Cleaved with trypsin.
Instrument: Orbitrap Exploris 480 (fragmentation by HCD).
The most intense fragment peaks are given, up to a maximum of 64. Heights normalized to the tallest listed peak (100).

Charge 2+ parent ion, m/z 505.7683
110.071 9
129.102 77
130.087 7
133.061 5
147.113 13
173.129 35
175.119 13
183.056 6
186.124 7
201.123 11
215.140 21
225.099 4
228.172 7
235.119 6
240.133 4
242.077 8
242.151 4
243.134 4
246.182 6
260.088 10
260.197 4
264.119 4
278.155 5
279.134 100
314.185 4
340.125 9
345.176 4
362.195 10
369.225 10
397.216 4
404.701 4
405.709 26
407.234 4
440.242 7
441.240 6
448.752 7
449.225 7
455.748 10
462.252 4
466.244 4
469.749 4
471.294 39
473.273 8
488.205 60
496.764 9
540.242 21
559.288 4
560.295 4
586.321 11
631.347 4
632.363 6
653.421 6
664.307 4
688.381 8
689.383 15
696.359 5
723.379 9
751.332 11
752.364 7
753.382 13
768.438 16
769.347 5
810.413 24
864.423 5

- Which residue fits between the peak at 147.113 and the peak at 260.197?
  Measured gap 113.084 versus residue mass 113.084: a match to leucine or isoleucine (L/I).

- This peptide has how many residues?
  Peptide length = 9 residues.

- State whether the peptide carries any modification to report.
  No.

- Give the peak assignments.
  y1 +K = 147.113 | y2 +L = 260.197 | y4 +PN = 471.294 | y5 +D = 586.321 | y6 +H = 723.379 | y6++ = 362.195 | y7 +S = 810.413 | y7++ = 405.709 | y8++ +L = 462.252 | b2 +SL = 201.123 | b5 +SHD = 540.242 | b7 +PN = 751.332 | b8 +L = 864.423 | y1-H2O = 129.102 | y1-NH3 = 130.087 | a2 = 173.129 | parent-H2O++ = 496.764 | internal SHD = 340.125 | immonium H = 110.071

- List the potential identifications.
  {"SLSHDPNLK": 0.99}

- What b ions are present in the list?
  b2, b5, b7 and b8.

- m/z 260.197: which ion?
  The ion observed at m/z 260.197 is y2. It represents the last 2 residues (LK), charge 1+.

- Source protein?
  Formate--tetrahydrofolate ligase (fhs, A0A1M4SCV2, Desulfofundulus australicus), residues 521 to 529.